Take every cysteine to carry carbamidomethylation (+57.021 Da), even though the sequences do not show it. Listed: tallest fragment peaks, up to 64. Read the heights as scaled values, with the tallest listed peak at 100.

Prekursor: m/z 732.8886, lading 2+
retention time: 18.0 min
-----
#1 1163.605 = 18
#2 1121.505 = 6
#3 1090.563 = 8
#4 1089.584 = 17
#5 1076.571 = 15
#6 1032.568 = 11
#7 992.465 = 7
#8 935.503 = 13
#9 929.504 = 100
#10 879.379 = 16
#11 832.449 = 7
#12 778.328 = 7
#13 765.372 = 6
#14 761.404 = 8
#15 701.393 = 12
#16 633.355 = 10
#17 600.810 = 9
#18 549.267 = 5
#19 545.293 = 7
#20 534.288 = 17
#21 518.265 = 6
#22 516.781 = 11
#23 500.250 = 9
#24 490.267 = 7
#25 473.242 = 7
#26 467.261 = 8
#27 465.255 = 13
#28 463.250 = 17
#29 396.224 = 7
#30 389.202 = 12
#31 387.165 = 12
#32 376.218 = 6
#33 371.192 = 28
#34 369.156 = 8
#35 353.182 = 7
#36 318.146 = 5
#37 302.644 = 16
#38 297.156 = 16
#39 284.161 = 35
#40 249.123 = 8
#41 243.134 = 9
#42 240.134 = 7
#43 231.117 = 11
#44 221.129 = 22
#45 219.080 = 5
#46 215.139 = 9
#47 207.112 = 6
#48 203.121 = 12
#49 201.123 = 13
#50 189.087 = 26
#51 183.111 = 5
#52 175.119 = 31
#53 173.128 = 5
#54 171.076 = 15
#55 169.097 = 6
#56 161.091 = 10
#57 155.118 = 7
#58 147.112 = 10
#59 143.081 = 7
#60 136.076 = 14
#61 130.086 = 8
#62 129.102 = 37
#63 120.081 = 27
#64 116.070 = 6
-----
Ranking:
1. STLSFPAQVASTQK | 99%
Modifications: none; Elemental formula: C64H105N17O22; Monoisotopic mass: 1463.7620 Da; Mass error: +0.4 ppm; Bond coverage: 10 of 13; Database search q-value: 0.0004; Protein match: Peptidase A1 domain-containing protein (LOC100837784, A0A0Q3JVN6); Position in protein: 208-221; Organism: Brachypodium distachyon; Precursor neutral mass: 1463.763 Da; Order not shown by the fragments: S1-T2, A7-Q8, T12-Q13
Peaks accounted for: 147.112 y1, 376.218 y3, 463.250 y4, 534.288 y5, 633.355 y6, 832.449 y8, 929.504 y9, 465.255 y9^2+, 1076.571 y10, 1163.605 y11, 189.087 b2, 389.202 b4, 129.102 y1-18, 130.086 y1-17, 171.076 b2-18, 284.161 b3-18, 371.192 b4-18, 518.265 b5-18, 161.091 a2, 169.097 internal PA, 173.128 internal LS-28, 183.111 internal LS-18, 201.123 internal LS, 215.139 internal TL, 297.156 internal PAQ, 396.224 internal PAQV, 467.261 internal PAQVA, 120.081 imm. F

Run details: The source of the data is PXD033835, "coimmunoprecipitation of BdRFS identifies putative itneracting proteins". Species of origin: Brachypodium distachyon. Sample conditions: material: leaf; health: healthy; extract: co-immunoprecipitation eluate, in-gel trypsin digest. Proteolysis: trypsin. Which instrument and fragmentation? Q Exactive HF and HCD.